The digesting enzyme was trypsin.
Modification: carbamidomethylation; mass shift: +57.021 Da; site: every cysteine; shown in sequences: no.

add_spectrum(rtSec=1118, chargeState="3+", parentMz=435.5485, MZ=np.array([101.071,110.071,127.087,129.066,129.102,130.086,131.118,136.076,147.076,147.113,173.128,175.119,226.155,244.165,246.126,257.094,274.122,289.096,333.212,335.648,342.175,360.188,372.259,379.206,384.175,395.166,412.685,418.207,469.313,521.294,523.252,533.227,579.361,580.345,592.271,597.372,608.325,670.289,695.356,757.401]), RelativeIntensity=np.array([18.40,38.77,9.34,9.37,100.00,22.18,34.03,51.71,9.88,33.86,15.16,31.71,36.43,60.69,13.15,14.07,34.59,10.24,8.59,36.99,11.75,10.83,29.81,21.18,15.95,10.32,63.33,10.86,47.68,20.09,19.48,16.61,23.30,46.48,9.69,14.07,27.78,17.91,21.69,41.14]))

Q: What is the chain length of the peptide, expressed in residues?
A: Peptide length = 13 residues.

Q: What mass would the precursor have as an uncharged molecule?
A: Computed: 1303.624 Da. Method: (m/z − 1.00728) × 3.

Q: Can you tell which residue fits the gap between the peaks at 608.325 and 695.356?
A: For a gap of 87.031, the match is serine (S), with residue mass 87.032.

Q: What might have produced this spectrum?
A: KSGSYSSSSTSVK
Assignment confidence: firm

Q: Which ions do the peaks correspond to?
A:
- 147.113: y1
- 333.212: y3
- 521.294: y5
- 608.325: y6
- 695.356: y7
- 360.188: b4
- 523.252: b5
- 129.102: y1-H2O
- 130.086: y1-NH3
- 342.175: b4-H2O
- 592.271: b6-H2O
- 136.076: imm. Y
Probably mixed in: LCQPKPK, 2+, precursor 435.75. Ions: y2 244.165, b2 274.122, y3 372.259, y4 469.313, y5 597.372, y6 757.401